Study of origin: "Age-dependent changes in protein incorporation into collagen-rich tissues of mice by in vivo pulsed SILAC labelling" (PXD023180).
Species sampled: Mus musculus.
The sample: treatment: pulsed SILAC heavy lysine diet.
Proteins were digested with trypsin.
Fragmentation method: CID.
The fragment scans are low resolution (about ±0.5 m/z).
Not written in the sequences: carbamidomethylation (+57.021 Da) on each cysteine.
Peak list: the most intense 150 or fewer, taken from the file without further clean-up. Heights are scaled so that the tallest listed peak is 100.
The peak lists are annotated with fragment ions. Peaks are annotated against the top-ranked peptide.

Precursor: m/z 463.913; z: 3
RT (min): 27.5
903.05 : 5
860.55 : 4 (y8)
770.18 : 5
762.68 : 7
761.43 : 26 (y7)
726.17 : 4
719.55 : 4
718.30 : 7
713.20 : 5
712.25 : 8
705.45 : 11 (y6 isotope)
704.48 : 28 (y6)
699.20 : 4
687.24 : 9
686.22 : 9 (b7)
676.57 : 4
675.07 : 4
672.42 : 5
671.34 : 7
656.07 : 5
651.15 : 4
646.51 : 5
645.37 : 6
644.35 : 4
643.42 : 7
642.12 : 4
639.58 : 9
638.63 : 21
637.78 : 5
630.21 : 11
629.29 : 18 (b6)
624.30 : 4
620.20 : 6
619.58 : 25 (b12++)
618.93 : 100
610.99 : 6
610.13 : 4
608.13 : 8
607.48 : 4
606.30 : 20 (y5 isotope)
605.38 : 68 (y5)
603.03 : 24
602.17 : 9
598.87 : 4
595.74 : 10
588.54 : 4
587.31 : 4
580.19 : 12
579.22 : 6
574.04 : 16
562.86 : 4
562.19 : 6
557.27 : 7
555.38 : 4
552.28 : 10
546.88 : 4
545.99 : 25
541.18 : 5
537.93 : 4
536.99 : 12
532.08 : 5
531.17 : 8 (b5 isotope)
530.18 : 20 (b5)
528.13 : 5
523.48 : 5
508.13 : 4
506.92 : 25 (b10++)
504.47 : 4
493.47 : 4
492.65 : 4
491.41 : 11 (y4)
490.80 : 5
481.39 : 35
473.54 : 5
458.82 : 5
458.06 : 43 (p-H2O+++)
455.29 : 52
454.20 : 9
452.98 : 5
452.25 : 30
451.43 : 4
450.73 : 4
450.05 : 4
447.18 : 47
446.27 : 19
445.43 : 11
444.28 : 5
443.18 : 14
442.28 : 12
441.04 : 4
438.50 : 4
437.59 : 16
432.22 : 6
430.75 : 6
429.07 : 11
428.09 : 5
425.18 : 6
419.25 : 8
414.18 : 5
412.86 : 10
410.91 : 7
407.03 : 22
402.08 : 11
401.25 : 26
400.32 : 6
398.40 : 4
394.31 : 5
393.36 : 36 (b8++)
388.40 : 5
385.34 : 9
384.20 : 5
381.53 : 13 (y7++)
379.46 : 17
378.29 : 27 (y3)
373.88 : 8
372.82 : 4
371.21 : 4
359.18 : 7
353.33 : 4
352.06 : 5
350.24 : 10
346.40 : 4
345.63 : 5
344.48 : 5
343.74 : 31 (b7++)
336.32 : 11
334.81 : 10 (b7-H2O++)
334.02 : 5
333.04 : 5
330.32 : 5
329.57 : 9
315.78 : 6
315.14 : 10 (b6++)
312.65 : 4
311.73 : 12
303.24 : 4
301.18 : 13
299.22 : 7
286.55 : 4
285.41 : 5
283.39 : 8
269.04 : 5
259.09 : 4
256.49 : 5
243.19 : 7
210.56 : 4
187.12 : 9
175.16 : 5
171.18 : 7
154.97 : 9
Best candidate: AHSSM[Oxidation]VGVNLPQK[Label:13C(6)]
Estimated probability: 90%
Not ruled out: AH[Oxidation]SSMVGVNLPQK[Label:13C(6)] [5%]
Localization is not certain.
Mods: oxidation on M5 and a heavy SILAC label on K13
Explained intensity: 27%
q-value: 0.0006
Protein match: Phosphoglycerate kinase 1 (Pgk1, P09411)
Location: 172-184